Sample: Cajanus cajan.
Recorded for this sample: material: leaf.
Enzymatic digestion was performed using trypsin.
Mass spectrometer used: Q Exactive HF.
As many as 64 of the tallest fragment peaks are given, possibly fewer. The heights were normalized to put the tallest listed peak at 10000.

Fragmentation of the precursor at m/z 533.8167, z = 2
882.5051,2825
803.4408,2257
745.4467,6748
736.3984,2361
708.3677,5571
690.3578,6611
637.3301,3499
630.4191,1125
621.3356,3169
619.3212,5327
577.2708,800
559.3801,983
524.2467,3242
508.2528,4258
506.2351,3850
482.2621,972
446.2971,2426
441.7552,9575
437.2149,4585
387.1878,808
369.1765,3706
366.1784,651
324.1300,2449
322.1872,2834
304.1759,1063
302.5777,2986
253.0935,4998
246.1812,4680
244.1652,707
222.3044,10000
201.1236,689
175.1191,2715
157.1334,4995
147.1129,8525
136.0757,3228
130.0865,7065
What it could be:
- ALHDALSIVK: 99%
Calculated mass: 1065.6182 Da; Error: +0.6 ppm; Cleavages seen: 8 of 9; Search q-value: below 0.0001; Taxon: Cajanus cajan; Neutral mass: 1065.619 Da; Order not fixed by the main ion series: A1-L2
Marked peaks: y1+ = 147.1129, y2+ = 246.1812, y4+ = 446.2971, y5+ = 559.3801, y6+ = 630.4191, y7+ = 745.4467, y8+ = 882.5051, y8++ = 441.7552, b3+ = 322.1872, b4+ = 437.2149, b5+ = 508.2528, b6+ = 621.3356, b7+ = 708.3677, y1-NH3+ = 130.0865, b3-H2O+ = 304.1759, b7-H2O+ = 690.3578, b8-H2O+ = 803.4408, a2+ = 157.1334, int LS = 201.1236, int HD = 253.0935, int HDA = 324.1300, int LHD = 366.1784, int DALS = 387.1878